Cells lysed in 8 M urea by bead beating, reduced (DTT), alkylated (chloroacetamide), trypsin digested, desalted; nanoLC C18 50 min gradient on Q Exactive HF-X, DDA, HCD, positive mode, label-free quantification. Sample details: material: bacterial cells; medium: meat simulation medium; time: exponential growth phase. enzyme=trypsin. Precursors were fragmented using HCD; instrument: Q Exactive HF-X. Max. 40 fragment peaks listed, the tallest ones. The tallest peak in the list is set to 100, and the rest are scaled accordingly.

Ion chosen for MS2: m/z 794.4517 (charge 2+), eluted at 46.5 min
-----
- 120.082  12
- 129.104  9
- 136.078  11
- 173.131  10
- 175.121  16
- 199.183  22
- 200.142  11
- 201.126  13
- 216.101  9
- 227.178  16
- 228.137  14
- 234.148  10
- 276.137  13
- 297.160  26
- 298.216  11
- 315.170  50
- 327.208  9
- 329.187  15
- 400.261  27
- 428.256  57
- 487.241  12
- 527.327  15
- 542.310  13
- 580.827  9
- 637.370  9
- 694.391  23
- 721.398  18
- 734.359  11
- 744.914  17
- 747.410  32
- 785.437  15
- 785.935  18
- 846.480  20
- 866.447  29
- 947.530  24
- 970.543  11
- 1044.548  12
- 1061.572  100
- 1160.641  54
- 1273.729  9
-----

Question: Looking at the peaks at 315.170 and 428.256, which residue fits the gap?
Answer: The residue matching the gap of 113.086 is leucine or isoleucine (L/I), residue mass 113.084.

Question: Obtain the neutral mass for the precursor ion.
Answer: Evaluating 2 × (m/z − 1.00728) gives 1586.889 Da.

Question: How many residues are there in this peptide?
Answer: 14 residues long.

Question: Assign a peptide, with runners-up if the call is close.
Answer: VTNLVNTVSELKDR - almost certain

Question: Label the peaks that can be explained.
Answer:
173.131	a(2)
175.121	y(1)
200.142	internal NL-CO
201.126	b(2)
216.101	internal TN
228.137	internal NL
297.160	b(3)-H2O
315.170	b(3)
327.208	internal NLV
329.187	internal TNL
400.261	a(4)
428.256	b(4)
527.327	b(5)
580.827	y(10)²⁺
637.370	y(11)²⁺
694.391	y(12)²⁺
744.914	y(13)²⁺
747.410	y(6)
785.437	precursor-H2O²⁺
785.935	precursor-NH3²⁺
846.480	y(7)
947.530	y(8)
1044.548	y(9)-NH3
1061.572	y(9)
1160.641	y(10)
1273.729	y(11)